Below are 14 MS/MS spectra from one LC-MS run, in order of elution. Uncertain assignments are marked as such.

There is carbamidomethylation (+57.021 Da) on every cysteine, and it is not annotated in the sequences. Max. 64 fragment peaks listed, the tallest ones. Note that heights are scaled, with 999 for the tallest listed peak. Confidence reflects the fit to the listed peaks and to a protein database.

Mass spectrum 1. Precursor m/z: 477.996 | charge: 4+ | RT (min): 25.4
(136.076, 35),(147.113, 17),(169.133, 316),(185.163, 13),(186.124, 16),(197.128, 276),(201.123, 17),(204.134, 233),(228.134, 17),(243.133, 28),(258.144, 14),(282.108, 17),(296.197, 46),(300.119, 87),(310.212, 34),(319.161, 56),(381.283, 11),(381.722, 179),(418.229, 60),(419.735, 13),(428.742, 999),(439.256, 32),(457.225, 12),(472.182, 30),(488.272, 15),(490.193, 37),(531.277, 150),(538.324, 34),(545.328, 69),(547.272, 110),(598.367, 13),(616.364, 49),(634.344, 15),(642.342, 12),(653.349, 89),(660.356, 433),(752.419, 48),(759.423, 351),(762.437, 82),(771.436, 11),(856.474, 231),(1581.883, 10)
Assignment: no reliable match
A peptide near this m/z would explain some peaks: VPVLEVDGK/2 at m/z 478.28, with y1 147.113, b2 197.128, y2 204.134, b3 296.197, y3 319.161, y4 418.229, b5 538.324, y5 547.272, y6 660.356, b7 752.419, y7 759.423, y8 856.474

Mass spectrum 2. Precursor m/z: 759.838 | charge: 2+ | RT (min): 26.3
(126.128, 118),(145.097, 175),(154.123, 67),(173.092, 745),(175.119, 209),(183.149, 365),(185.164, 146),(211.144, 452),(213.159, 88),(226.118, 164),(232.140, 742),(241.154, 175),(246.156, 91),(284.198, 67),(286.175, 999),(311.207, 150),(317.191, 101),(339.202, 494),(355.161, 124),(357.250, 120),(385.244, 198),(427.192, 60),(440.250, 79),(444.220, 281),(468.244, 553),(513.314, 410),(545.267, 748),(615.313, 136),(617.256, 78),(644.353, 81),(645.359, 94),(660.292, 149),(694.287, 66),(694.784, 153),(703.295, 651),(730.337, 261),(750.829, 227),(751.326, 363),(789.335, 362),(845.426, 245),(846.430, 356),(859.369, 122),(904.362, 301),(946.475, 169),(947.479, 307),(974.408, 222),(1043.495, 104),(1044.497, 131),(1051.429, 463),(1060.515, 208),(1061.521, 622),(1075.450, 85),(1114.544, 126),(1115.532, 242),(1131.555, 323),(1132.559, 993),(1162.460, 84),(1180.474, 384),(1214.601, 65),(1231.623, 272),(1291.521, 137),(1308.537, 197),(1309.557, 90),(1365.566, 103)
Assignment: not identified

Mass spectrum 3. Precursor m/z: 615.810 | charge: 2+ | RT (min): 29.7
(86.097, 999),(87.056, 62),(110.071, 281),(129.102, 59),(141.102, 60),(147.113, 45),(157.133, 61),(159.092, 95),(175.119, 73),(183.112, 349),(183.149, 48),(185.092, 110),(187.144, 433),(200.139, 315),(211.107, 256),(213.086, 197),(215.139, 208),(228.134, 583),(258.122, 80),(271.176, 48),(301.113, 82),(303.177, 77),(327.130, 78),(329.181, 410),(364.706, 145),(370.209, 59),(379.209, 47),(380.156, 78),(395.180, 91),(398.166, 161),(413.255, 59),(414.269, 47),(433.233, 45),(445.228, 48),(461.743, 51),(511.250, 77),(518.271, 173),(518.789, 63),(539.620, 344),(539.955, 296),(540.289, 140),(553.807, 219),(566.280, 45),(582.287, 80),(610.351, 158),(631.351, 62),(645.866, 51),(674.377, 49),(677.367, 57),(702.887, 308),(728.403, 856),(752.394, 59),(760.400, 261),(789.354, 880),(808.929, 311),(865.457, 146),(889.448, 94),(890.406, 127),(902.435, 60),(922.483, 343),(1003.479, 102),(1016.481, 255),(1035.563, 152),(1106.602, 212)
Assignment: TINIPEMEQR - 75%
Annotation:
86.097  immonium L/I
87.056  immonium N
175.119  y1
187.144  a2
215.139  b2
303.177  y2
329.181  b3
395.180  y6++
789.354  y6
902.435  y7
1016.481  y8

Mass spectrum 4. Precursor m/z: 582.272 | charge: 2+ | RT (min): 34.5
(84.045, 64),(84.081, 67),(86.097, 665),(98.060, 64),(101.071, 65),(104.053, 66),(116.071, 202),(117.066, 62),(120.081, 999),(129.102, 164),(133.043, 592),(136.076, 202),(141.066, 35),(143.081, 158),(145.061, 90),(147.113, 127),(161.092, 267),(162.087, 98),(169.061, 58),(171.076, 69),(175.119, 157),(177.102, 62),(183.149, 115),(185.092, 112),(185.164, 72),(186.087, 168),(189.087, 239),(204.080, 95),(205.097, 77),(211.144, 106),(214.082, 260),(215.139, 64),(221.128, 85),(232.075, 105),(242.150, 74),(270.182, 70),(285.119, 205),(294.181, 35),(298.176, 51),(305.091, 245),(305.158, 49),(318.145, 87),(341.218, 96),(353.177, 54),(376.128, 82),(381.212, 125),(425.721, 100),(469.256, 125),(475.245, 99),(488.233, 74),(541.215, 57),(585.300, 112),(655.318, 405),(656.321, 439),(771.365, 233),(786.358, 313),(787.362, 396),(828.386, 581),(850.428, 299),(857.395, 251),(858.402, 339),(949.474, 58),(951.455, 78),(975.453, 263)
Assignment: STFGGEGFSFK - 98%
Formula: C54H74N12O17
Matched intensity: 31%
Annotation:
84.045  immonium E-H2O
84.081  immonium K-NH3
120.081  immonium F
129.102  y1-H2O
147.113  y1
161.092  a2
171.076  b2-H2O
189.087  b2
294.181  y2
318.145  b3-H2O
381.212  y3
488.233  y9++
585.300  y5
771.365  y7
828.386  y8
975.453  y9

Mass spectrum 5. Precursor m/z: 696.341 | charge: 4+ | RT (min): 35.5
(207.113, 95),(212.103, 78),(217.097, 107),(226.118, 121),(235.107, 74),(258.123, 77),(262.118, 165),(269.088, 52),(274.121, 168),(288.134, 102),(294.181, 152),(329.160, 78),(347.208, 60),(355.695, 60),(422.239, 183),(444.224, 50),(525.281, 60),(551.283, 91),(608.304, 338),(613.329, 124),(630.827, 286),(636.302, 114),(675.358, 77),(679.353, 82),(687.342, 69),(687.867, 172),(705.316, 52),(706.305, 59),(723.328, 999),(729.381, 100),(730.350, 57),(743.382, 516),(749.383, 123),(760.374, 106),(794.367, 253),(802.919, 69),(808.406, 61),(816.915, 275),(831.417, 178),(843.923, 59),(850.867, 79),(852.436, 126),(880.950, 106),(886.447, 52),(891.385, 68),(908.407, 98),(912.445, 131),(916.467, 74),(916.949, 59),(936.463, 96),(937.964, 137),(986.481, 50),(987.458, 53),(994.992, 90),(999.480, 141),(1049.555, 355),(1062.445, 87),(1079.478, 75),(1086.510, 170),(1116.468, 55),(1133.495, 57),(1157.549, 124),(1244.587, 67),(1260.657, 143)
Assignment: not identified

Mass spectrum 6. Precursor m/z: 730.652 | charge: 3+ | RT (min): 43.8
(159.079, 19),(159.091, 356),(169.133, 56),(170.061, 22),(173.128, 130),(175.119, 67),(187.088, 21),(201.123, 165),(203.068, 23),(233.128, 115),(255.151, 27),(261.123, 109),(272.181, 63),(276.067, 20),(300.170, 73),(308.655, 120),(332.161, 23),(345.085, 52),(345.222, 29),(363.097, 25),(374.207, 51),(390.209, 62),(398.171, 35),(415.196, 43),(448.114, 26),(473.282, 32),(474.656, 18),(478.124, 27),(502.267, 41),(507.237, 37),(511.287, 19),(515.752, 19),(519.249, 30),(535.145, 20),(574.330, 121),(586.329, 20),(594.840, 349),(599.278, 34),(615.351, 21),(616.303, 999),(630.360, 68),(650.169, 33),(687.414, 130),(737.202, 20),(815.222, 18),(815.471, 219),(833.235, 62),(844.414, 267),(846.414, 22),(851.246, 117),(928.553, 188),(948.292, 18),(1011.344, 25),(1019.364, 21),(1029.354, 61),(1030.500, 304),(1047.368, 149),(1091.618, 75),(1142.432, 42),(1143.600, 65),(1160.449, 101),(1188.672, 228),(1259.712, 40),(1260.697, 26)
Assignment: no peptide assigned

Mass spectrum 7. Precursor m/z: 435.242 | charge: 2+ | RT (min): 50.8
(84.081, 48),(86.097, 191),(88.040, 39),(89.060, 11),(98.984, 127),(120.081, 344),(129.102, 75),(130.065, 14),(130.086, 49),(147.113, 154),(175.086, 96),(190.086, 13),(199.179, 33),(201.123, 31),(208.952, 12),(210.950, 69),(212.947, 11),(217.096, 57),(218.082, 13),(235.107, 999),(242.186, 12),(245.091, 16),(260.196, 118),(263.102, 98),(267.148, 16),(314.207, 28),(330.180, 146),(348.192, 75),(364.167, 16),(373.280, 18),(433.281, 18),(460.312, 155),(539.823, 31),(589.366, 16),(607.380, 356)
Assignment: DFFSLLK - 90%
Formula: C43H64N8O11
Matched intensity: 85%
Annotation:
84.081  immonium K-NH3
86.097  immonium L/I
88.040  a1
120.081  immonium F
129.102  y1-H2O
130.086  y1-NH3
147.113  y1
201.123  int(SL)
235.107  a2
242.186  y2-H2O
245.091  b2-H2O
260.196  y2
263.102  b2
314.207  int(SLL)
330.180  int(FSL-H2O)
348.192  int(FSL)
373.280  y3
460.312  y4
589.366  y5-H2O
607.380  y5

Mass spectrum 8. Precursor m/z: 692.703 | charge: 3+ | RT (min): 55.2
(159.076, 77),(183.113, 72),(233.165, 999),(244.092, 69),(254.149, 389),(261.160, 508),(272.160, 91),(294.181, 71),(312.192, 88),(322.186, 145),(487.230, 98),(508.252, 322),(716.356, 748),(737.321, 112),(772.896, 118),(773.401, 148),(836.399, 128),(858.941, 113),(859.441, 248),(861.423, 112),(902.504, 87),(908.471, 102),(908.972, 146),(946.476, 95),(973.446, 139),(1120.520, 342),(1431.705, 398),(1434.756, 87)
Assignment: unidentified

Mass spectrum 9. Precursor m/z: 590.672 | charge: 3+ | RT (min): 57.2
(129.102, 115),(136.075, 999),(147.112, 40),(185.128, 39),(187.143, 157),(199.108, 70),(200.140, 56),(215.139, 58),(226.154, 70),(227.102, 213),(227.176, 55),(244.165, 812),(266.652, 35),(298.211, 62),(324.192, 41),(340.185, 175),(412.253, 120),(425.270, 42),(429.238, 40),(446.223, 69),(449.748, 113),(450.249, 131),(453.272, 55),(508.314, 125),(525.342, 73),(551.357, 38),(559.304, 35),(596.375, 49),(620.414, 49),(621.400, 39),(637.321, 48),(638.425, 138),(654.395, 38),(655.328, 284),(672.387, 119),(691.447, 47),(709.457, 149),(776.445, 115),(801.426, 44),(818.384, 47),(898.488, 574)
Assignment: not identified

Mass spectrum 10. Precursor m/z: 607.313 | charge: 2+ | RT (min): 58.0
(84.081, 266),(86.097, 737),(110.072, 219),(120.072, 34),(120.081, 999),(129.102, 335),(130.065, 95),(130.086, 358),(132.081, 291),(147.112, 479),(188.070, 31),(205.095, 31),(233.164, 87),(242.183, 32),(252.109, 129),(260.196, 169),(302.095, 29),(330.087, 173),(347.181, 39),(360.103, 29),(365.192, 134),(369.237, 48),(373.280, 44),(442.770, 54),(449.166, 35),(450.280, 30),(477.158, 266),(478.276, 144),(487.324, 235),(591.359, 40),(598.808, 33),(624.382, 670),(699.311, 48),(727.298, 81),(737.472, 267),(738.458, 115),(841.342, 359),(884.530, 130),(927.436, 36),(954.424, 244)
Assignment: none found

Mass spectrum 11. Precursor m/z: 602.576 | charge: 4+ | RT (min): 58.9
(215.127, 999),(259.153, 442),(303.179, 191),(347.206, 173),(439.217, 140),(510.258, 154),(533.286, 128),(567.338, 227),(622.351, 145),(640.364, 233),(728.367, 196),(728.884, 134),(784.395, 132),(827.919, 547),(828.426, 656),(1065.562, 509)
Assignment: QDLVAIIAQMMKPSQDQIHIK - 60%
Annotation:
439.217  b4-NH3
510.258  b5-NH3
533.286  y9++
622.351  b6-H2O
640.364  b6
728.367  y12++
827.919  y14++
828.426  y14++ M+1
1065.562  y9

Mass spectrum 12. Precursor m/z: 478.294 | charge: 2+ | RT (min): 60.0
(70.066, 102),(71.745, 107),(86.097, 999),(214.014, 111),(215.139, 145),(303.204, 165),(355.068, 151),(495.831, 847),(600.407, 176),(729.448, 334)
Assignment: (+42.01)-ALEALLGVK - 85%
Formula: C44H78N10O13
Matched intensity: 53%
Annotation:
86.097  immonium L/I
303.204  y3
600.407  y6
729.448  y7

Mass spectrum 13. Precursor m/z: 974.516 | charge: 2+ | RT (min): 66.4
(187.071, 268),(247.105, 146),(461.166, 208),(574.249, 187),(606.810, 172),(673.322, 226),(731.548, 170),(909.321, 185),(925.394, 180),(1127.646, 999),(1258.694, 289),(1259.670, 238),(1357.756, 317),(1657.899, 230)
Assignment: QYGEIVMPLQAIVEVMK - 60%
Annotation:
187.071  int(GE)
461.166  b4-NH3
574.249  b5-NH3
673.322  b6-NH3
1127.646  y10
1258.694  y11
1357.756  y12

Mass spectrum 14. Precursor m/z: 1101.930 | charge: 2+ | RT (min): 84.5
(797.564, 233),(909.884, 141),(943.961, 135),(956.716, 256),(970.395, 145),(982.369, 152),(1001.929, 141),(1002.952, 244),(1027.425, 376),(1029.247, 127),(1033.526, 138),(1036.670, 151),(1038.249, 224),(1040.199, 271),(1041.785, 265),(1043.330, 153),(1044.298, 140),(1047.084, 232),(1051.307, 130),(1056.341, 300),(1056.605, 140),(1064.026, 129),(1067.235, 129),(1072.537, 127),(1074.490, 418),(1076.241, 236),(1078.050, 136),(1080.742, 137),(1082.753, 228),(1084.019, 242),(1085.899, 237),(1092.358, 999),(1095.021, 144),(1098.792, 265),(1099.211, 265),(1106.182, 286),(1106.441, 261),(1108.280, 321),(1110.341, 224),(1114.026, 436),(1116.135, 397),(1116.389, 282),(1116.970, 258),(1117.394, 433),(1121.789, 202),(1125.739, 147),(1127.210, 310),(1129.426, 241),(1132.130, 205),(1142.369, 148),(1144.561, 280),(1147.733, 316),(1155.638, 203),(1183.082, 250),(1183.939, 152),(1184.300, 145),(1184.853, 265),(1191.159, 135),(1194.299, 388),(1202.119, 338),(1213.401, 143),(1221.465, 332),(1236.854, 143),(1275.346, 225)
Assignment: not identified

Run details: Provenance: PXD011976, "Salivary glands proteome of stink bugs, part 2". Organism(s): Nezara viridula. Sample conditions: material: salivary glands; sex and stage: mature female; extract: soluble protein extract, trypsin digest. Enzymatic digestion was performed using trypsin. Mass spectrometer used: Q Exactive Plus.